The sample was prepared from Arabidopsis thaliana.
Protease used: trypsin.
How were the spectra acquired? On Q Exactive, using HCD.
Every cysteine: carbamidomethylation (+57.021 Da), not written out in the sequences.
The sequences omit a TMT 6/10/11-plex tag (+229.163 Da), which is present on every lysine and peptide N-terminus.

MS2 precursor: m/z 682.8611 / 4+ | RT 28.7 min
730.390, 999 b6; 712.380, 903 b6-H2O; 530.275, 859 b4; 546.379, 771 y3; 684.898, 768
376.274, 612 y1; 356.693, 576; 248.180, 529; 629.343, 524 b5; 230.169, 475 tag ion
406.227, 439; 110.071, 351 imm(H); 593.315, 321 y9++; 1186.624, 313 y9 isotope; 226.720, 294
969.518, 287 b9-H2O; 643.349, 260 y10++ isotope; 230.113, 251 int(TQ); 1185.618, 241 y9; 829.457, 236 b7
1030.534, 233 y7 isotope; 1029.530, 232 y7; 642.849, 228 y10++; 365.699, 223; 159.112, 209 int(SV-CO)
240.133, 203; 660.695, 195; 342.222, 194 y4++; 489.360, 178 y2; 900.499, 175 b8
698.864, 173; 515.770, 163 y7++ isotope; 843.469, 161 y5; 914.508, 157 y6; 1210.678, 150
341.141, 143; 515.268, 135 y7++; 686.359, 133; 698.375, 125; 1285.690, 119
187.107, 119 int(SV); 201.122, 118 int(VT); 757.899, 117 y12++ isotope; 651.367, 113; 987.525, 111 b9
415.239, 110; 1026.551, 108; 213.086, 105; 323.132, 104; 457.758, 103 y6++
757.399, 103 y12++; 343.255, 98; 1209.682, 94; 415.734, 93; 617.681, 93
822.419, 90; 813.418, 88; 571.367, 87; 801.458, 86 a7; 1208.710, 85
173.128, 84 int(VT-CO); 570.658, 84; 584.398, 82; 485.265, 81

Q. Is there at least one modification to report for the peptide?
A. No modifications to list.

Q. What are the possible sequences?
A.
#1 GGADVTVASVETQVGVDACHGIK (almost certain)